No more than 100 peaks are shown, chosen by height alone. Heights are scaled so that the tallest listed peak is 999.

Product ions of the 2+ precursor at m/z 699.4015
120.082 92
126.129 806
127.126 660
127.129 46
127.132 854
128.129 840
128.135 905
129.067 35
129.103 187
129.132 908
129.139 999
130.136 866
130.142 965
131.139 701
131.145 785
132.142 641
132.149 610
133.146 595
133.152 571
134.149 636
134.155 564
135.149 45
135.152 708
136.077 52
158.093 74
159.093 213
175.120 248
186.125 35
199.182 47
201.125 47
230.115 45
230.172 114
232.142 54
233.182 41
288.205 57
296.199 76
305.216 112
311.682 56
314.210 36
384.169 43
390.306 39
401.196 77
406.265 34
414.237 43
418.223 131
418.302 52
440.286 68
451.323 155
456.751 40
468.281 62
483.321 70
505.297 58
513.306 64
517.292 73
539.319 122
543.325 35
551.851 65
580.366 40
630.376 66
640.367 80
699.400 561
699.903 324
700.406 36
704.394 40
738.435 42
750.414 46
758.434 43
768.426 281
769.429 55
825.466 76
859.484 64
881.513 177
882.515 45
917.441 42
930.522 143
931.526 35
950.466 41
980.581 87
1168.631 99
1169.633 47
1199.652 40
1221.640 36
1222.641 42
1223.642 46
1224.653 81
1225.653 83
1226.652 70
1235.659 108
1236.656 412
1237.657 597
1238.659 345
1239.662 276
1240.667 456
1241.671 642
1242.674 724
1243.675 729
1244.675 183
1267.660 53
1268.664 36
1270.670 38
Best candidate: (tmtpro)-YATQLVWGR
Reliability: very strong
Theoretical neutral mass: 1396.7788 Da | Error: +6.9 ppm | Backbone bonds with an ion: 8 of 8 | Protein match: Serine racemase (Srr, Q9QZX7) | Residues: 269-277 | Protein's organism: Mus musculus
Annotated peaks: 175.120: y1; 232.142: y2; 418.223: y3; 517.292: y4; 630.376: y5; 758.434: y6; 859.484: y7; 930.522: y8; 468.281: b1; 539.319: b2; 640.367: b3; 768.426: b4; 881.513: b5; 980.581: b6; 158.093: y1-17; 401.196: y3-17; 750.414: b4-18; 440.286: a1; 699.400: precursor^2; 414.237: internal-ATQL; 136.077: imm Y; 159.093: imm W; 305.216: cleaved tag; 126.129: reporter; 127.126: reporter; 127.129: reporter; 127.132: reporter; 128.129: reporter; 128.135: reporter; 129.132: reporter; 129.139: reporter; 130.136: reporter; 130.142: reporter; 131.139: reporter; 131.145: reporter; 132.142: reporter; 132.149: reporter; 133.146: reporter; 133.152: reporter; 134.149: reporter; 134.155: reporter; 135.149: reporter; 135.152: reporter; 699.903: precursor^2 isotope; 700.406: precursor^2 2nd isotope; 769.429: b4 isotope; 882.515: b5 isotope; 931.526: y8 isotope

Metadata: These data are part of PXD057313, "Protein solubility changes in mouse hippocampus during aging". This one is from Mus musculus. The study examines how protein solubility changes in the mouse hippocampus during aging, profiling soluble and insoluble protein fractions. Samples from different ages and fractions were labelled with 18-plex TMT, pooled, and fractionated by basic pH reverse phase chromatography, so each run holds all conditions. Sample details: run type: fraction series; material: hippocampus; fraction: 15. Proteins were subjected to digestion with trypsin. Measured on Orbitrap Exploris 480 (HCD).